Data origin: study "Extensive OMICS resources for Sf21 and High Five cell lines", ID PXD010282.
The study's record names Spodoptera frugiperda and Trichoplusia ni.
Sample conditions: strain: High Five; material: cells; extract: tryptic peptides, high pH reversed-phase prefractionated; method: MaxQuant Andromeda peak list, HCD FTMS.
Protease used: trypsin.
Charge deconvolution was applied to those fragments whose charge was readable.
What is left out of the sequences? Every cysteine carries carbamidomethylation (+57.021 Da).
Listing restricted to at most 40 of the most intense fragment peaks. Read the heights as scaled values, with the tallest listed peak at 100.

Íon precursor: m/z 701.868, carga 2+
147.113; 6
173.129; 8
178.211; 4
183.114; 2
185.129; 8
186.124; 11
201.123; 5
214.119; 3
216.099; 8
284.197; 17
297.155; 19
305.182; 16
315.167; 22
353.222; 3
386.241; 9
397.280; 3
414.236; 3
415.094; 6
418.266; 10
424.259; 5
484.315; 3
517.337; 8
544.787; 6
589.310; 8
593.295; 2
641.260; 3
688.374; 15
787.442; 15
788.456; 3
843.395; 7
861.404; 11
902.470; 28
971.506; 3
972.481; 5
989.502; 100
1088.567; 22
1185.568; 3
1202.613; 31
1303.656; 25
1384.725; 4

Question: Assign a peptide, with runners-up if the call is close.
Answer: VTNVSDVVNRGDK - 0.99

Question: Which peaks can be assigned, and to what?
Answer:
147.113  y1
173.129  a2
183.114  b2-H2O
186.124  int NV-CO
201.123  b2
214.119  int NV
216.099  int TN
297.155  b3-H2O
315.167  b3
386.241  a4
414.236  b4
544.787  y10²⁺
589.310  y5
593.295  y11-NH3²⁺
688.374  y6
787.442  y7
902.470  y8
972.481  y9-NH3
989.502  y9
1088.567  y10
1202.613  y11
1303.656  y12

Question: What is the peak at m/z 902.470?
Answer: mz=902.470; ion=y8; description=the last 8 residues (DVVNRGDK), charge 1+

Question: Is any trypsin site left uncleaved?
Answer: 1, located after R10.